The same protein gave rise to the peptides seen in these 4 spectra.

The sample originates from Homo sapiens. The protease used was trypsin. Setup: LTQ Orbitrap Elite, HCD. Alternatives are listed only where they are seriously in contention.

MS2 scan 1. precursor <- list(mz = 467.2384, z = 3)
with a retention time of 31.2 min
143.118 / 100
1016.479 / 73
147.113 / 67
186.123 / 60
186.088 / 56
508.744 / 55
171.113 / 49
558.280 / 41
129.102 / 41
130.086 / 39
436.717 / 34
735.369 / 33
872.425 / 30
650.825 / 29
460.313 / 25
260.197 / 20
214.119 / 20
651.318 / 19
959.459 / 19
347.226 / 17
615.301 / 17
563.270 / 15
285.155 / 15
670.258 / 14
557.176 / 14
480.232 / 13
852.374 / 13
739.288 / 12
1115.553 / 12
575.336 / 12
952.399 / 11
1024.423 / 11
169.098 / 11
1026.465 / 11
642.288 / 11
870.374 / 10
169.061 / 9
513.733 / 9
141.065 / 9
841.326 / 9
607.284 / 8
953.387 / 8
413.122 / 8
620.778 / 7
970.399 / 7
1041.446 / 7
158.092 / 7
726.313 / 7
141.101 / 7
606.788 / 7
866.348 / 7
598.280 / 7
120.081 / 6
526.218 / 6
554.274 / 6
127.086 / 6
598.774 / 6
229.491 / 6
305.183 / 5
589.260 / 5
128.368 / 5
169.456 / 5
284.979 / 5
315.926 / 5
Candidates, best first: {"VANVGSHC(cam)DLSLK": "very high"}
Annotated peaks:
  147.113 y1
  260.197 y2
  347.226 y3
  460.313 y4
  575.336 y5
  735.369 y6
  872.425 y7
  436.717 y7(2+)
  959.459 y8
  480.232 y8(2+)
  1016.479 y9
  508.744 y9(2+)
  1115.553 y10
  558.280 y10(2+)
  615.301 y11(2+)
  650.825 y12(2+)
  171.113 b2
  285.155 b3
  129.102 y1-H2O
  130.086 y1-NH3
  606.788 y11-NH3(2+)
  143.118 a2
  158.092 int(AN-CO)
  186.088 int(AN)
  186.123 int(NV-CO)
  214.119 int(NV)
  413.122 int(HC(cam)D)
  607.284 y11-NH3(2+) isotope

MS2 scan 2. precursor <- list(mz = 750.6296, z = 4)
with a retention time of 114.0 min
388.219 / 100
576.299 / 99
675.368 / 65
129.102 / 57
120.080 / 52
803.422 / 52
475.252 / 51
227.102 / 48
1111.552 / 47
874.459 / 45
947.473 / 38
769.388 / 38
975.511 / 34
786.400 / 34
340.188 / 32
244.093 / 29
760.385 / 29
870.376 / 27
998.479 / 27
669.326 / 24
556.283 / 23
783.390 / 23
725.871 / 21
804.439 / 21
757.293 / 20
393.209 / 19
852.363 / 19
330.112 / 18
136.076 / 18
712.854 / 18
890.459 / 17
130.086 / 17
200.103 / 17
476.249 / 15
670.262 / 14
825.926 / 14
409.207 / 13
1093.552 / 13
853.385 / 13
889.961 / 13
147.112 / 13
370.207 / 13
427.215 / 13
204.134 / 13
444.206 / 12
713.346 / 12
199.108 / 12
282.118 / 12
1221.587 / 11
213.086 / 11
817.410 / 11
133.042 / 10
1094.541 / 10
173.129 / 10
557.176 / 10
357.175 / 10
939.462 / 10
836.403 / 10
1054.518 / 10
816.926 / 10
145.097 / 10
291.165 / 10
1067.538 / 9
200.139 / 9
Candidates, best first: {"GSHC(cam)DLSLKIPEISIQDMTAQVTSPSGK": "very high"}
Annotated peaks:
  147.112 y1
  204.134 y2
  291.165 y3
  388.219 y4
  475.252 y5
  576.299 y6
  675.368 y7
  803.422 y8
  874.459 y9
  975.511 y10
  1221.587 y12
  282.118 b3
  557.176 b5
  670.262 b6
  757.293 b7
  870.376 b8
  998.479 b9
  1111.552 b10
  556.283 b10(2+)
  669.326 b12(2+)
  725.871 b13(2+)
  769.388 b14(2+)
  825.926 b15(2+)
  889.961 b16(2+)
  947.473 b17(2+)
  129.102 y1-H2O
  130.086 y1-NH3
  370.207 y4-H2O
  786.400 y8-NH3
  393.209 y8-H2O(2+)
  852.363 b8-H2O
  1093.552 b10-H2O
  1094.541 b10-NH3
  760.385 b14-H2O(2+)
  816.926 b15-H2O(2+)
  817.410 b15-NH3(2+)
  1054.518 b19-H2O(2+)
  199.108 int(PE-CO)
  200.103 int(AQ)
  227.102 int(PE)
  244.093 int(QD)
  340.188 int(IPE)
  357.175 int(IQD)
  427.215 int(PEIS)
  444.206 int(SIQD)
  133.042 imm(C(cam))
  890.459 b16(2+) isotope

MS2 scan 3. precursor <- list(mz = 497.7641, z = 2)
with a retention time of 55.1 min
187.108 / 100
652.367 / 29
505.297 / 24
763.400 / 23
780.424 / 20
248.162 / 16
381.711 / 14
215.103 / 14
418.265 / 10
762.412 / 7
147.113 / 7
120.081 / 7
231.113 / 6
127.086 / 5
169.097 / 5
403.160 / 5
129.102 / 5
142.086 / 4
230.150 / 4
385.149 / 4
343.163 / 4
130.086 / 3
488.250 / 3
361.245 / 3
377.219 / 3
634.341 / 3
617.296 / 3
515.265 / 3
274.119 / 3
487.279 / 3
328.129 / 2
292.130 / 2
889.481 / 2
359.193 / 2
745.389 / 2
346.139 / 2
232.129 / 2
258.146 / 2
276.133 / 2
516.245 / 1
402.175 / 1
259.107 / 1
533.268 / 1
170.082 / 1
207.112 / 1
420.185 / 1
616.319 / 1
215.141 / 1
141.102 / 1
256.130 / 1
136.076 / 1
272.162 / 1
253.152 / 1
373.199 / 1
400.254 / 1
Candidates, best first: {"DVQFSGLTK": "very high"}
Annotated peaks:
  147.113 y1
  248.162 y2
  361.245 y3
  418.265 y4
  505.297 y5
  253.152 y5(2+)
  652.367 y6
  780.424 y7
  215.103 b2
  343.163 b3
  129.102 y1-H2O
  130.086 y1-NH3
  230.150 y2-H2O
  400.254 y4-H2O
  762.412 y7-H2O
  763.400 y7-NH3
  381.711 y7-H2O(2+)
  187.108 a2
  215.141 int(LT)
  258.146 int(SGL)
  272.162 int(GLT)
  274.119 int(FSG-H2O)
  276.133 int(QF)
  292.130 int(FSG)
  359.193 int(SGLT)
  420.185 int(QFSG)
  120.081 imm(F)

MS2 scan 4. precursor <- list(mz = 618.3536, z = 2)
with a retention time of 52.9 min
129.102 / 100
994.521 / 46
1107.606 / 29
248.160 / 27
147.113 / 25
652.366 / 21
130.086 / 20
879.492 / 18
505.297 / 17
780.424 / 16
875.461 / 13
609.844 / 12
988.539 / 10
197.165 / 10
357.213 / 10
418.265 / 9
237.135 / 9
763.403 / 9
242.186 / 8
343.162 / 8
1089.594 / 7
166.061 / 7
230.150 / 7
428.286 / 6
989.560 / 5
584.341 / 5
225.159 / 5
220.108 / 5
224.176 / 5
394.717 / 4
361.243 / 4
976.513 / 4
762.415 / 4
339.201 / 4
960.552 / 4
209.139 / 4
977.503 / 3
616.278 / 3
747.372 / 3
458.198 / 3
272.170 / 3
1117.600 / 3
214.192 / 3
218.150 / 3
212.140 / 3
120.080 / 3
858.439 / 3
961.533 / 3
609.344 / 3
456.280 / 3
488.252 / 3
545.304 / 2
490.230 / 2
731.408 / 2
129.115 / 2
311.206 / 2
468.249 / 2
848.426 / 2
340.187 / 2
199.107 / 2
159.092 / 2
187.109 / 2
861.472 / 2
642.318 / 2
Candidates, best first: {"KLDVQFSGLTK": "very high"}
Annotated peaks:
  147.113 y1
  248.160 y2
  361.243 y3
  418.265 y4
  505.297 y5
  652.366 y6
  780.424 y7
  879.492 y8
  994.521 y9
  1107.606 y10
  242.186 b2
  357.213 b3
  456.280 b4
  584.341 b5
  731.408 b6
  875.461 b8
  988.539 b9
  1089.594 b10
  545.304 b10(2+)
  129.102 y1-H2O
  130.086 y1-NH3
  230.150 y2-H2O
  762.415 y7-H2O
  763.403 y7-NH3
  976.513 y9-H2O
  224.176 b2-H2O
  225.159 b2-NH3
  339.201 b3-H2O
  340.187 b3-NH3
  858.439 b8-NH3
  214.192 a2
  428.286 a4
  960.552 a9
  609.344 precursor-H2O(2+)
  609.844 precursor-NH3(2+)
  343.162 int(DVQ)
  490.230 int(DVQF)
  120.080 imm(F)

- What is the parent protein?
  Filamin-A (FLNA, P21333).